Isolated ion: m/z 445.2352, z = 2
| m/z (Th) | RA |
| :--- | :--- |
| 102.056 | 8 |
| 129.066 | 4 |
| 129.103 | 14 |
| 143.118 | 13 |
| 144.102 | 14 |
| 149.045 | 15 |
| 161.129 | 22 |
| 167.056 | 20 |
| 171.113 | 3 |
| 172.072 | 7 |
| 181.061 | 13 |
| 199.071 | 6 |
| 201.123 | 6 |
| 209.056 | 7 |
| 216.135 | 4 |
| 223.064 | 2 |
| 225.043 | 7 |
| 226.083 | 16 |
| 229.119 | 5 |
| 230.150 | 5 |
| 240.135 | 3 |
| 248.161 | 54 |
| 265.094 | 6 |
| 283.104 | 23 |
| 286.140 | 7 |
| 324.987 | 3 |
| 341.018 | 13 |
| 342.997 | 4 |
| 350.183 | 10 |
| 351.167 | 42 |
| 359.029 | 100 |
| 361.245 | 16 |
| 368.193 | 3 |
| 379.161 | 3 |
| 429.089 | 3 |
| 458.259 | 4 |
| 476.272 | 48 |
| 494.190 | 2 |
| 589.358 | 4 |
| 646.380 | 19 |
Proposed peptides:
#1 ENGLSIEK | 0.90
Mods: none | Formula: C37H64N10O15 | Theoretical neutral mass: 888.4553 Da | Mass error: +0.7 ppm | Share of listed intensity explained: 24% | Backbone bonds with an ion: 3 of 7 | Source protein: Gamma-glutamyl phosphate reductase (proA, Q6E234) | Residues: 102-109 | Protein's organism: Bacillus subtilis | Order taken from the database: E1-N2, S5-K8
Assignments:
a(1)	102.056
y(1)-H2O	129.103
b(2)-H2O	226.083
b(3)-H2O	283.104
y(4)-H2O	458.259
y(4)	476.272
y(5)	589.358
y(6)	646.380

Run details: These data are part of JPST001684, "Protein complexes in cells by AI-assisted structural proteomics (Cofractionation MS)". In terms of species, the sample is from Bacillus subtilis subsp. subtilis str. 168. Experimental condition: strain: 168. Protease for the digest: trypsin. MS used: Q Exactive.